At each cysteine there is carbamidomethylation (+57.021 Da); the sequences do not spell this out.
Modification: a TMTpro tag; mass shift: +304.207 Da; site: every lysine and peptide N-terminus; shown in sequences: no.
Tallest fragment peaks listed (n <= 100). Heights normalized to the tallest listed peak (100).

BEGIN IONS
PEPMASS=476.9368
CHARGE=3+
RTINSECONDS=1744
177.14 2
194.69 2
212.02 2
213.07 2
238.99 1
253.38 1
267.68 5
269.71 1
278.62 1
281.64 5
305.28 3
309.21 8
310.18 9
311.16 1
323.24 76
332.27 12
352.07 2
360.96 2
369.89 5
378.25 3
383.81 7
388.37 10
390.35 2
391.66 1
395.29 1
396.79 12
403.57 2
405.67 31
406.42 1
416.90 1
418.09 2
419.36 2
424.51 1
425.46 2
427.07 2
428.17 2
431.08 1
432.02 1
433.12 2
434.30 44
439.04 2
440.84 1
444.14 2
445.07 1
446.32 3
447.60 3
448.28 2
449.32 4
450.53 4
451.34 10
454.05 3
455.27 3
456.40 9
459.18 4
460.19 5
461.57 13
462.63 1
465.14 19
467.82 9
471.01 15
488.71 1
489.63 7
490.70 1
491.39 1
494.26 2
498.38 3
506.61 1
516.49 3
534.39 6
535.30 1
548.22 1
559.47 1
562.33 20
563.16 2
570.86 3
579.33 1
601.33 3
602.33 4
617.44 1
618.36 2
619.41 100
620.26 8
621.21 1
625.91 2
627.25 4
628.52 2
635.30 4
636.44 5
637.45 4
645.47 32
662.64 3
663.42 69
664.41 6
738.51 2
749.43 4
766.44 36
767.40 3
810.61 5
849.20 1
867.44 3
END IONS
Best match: AWTEGEK (strong, 95%)
Calculated mass: 1427.7906 Da | Error: -1.4 ppm | Intensity explained: 51% | Bond coverage: 4 of 6 | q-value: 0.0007 | Observed mass: 1427.789 Da | Order taken from the database: A1-W2, G5-E6
Annotated peaks: 619.41 y3-H2O, 663.42 b3, 434.30 y5^2+, 766.44 y4, 645.47 b3-H2O, 562.33 b2, 471.01 precursor-H2O^3+, 396.79 b4^2+, 332.27 b3^2+, 451.34 y1, 620.26 y3-H2O 13C, 383.81 y4^2+, 534.39 a2, 664.41 b3 13C, 767.40 y4 13C, 867.44 y5, 563.16 b2 13C

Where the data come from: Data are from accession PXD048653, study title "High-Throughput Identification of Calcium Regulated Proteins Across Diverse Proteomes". This one is from Homo sapiens. Experimental condition: strain: HEK293T; material: cell lysate, soluble fraction after heating; treatment: thermal gradient 42-62 °C (PISA); fraction: 2. Digestion enzyme: trypsin. Fragmentation: CID; instrument: Orbitrap Eclipse. Fragment masses are of low resolution, good to about 0.5 m/z.